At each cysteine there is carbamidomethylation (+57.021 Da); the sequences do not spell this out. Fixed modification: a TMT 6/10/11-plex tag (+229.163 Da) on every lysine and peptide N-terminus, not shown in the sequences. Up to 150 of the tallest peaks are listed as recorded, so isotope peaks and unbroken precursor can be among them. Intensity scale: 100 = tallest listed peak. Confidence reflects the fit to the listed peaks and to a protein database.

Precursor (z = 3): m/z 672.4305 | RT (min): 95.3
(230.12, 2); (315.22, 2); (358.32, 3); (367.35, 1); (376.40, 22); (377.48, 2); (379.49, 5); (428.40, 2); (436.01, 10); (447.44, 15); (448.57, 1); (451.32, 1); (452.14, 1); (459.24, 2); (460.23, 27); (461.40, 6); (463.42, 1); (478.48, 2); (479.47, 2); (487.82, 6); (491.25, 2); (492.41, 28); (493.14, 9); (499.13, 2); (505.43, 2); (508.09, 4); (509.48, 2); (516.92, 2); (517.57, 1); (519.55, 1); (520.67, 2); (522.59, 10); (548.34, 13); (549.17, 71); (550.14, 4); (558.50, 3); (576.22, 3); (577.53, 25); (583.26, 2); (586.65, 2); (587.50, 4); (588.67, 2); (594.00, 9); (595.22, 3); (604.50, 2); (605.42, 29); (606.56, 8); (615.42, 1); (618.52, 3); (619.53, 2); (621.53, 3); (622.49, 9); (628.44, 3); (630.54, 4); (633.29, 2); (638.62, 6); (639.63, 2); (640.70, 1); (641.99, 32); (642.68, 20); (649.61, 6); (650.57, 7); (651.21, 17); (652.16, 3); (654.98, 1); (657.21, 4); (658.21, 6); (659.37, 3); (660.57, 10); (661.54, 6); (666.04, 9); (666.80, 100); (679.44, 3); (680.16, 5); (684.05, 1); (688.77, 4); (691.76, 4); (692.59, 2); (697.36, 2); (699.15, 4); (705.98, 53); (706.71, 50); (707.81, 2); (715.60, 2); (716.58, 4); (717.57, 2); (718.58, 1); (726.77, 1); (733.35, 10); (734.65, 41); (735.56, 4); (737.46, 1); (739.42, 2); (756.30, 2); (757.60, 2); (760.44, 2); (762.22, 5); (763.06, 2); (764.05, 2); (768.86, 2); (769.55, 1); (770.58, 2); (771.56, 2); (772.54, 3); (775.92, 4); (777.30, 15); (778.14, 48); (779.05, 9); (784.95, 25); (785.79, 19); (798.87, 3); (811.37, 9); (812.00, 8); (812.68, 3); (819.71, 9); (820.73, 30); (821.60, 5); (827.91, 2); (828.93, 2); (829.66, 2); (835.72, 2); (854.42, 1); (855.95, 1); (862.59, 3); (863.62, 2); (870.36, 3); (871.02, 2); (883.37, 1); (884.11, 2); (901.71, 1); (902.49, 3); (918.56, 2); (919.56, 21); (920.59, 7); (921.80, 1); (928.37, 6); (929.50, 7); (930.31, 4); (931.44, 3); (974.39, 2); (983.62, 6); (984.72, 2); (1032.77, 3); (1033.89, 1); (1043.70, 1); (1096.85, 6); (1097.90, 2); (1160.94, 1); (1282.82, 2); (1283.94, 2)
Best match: KAVLLIGEQGTAK
Chance of being right: 99%
Modifications: only the fixed ones | Molecular formula: C83[13C]12H166N19[15N]3O24 | Theoretical neutral mass: 2014.2759 Da | Error: -3.1 ppm | Intensity explained: 53% | Bond coverage: 10 of 12 | Residues whose order the peaks leave open: K1-A2, V3-L4
Labelled peaks: 376.40: y1, 447.44: y2, 548.34: y3, 605.42: y4, 733.35: y5, 862.59: y6, 919.56: y7, 460.23: y7(2+), 1032.77: y8, 679.44: y11(2+), 436.01: b4(2+), 983.62: b5, 492.41: b5(2+), 1096.85: b6, 549.17: b6(2+), 577.53: b7(2+), 641.99: b8(2+), 705.98: b9(2+), 734.65: b10(2+), 784.95: b11(2+), 820.73: b12(2+), 666.80: precursor-H2O(3+), 377.48: y1 isotope, 448.57: y2 isotope, 606.56: y4 isotope, 863.62: y6 isotope, 920.59: y7 isotope, 984.72: b5 isotope, 1033.89: y8 isotope, 1097.90: b6 isotope

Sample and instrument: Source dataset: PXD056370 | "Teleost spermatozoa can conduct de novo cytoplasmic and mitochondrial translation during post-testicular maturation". The sample analysed here came from Sparus aurata. The peptides come from proteins digested with trypsin. Fragmentation type: CID. Fragment tolerance: 0.5 m/z.